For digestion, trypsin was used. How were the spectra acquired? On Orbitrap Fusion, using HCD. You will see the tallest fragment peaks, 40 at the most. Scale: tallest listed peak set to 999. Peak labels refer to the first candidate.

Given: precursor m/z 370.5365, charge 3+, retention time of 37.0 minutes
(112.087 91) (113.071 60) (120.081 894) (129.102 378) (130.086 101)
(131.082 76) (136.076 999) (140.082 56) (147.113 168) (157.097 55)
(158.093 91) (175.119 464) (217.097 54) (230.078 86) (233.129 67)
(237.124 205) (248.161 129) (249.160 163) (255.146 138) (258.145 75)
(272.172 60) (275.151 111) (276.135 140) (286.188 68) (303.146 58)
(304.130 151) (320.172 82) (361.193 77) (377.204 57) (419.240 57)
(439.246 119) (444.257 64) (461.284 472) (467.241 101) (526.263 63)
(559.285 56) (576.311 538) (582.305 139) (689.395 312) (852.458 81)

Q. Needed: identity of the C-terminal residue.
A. R = arginine.

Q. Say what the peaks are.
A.
y1	175.119
y4	461.284
y5	576.311
y6	689.395
y7	852.458
b2	157.097
b3	258.145
y1-NH3	158.093
y2-NH3	286.188
y4-NH3	444.257
y5-NH3	559.285
a2	129.102
imm(R-NH3)	112.087
imm(Y)	136.076

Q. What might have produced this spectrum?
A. VGTYIDSAKR, very high, 99%

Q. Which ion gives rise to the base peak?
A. Ion: imm(Y). m/z: 136.076. Corresponds to the immonium ion of tyrosine.

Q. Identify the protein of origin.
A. Outer membrane autotransporter barrel domain protein (HMPREF0397_1639, D5REK4), residues 414 to 423.

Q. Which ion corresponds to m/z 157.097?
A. Peak at m/z 157.097, assigned b2: the first 2 residues (VG), charge 1+.